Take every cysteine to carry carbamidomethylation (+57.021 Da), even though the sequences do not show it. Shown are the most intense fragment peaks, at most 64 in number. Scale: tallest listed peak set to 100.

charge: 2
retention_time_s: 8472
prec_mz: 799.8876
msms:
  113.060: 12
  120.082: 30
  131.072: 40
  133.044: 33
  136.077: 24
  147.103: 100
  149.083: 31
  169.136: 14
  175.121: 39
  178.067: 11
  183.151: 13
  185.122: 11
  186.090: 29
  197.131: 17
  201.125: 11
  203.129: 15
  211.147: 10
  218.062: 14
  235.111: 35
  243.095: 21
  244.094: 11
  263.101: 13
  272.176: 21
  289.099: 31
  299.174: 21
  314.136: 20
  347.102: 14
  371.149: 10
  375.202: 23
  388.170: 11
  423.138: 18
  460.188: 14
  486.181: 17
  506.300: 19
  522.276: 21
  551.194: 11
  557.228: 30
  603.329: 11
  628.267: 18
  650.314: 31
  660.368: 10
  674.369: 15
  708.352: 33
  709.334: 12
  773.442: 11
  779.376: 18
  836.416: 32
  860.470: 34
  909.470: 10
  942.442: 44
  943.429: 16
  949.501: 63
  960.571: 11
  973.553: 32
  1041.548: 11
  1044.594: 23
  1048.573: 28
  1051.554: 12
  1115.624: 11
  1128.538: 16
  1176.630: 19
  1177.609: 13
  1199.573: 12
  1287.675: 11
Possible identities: {"DFCQVLQWFAER": "almost certain"}
PTMs: only the fixed ones | Calculated mass: 1597.7347 Da | Intensity explained: 30% | Cleavages seen: 9 of 11 | Protein's organism: Homo sapiens | Neutral mass: 1597.761 Da | Residues whose order the peaks leave open: D1-F2, A10-E11
Explained peaks:
  949.501 y7
  175.121 y1
  235.111 a2
  708.352 y5
  133.044 imm. C(cam)
  836.416 y6
  120.082 imm. F
  1048.573 y8
  375.202 y3
  522.276 y4
  1176.630 y9
  423.138 b3
  263.101 b2
  388.170 internal-CQV
  551.194 b4

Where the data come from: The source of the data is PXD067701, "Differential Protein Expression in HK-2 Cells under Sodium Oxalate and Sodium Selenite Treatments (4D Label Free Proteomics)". Sample origin: Homo sapiens. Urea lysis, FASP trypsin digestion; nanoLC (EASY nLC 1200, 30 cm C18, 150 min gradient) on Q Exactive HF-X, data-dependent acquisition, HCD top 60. Recorded for this sample: strain: HK-2; material: cells. Cleavage enzyme: trypsin. Fragmentation type: HCD.